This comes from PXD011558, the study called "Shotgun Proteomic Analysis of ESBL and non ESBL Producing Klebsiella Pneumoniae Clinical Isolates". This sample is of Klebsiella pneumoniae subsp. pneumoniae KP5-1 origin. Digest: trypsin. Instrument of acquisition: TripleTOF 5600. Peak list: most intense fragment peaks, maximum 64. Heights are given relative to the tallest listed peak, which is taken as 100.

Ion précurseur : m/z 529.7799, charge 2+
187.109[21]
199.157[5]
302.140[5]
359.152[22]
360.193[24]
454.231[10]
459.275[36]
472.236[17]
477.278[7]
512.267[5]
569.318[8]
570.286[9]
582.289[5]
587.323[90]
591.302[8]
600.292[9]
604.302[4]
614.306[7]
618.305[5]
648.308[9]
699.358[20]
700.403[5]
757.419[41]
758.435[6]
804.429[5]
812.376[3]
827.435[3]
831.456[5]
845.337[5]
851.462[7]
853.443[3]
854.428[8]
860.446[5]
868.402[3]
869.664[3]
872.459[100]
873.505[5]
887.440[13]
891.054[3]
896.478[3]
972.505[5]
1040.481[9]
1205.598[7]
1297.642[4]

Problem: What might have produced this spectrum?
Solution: SVDGIQVGAGR
Probability: 99%
Other candidates: nothing close

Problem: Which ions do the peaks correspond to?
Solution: 872.46 [y9], 587.32 [y6], 757.42 [y8], 459.28 [y5], 360.19 [y4], 359.15 [b4], 187.11 [b2], 699.36 [b7], 472.24 [b5], 454.23 [b5-H2O], 570.29 [y6-NH3], 600.29 [b6], 854.43 [y9-H2O], 302.14 [b3], 582.29 [b6-H2O], 700.40 [y7], 827.44 [b9]

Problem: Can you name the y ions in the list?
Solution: y4, y5, y6, y7, y8 and y9.

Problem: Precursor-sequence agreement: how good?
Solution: theoretical_mz=529.7831; error=-6.0 ppm.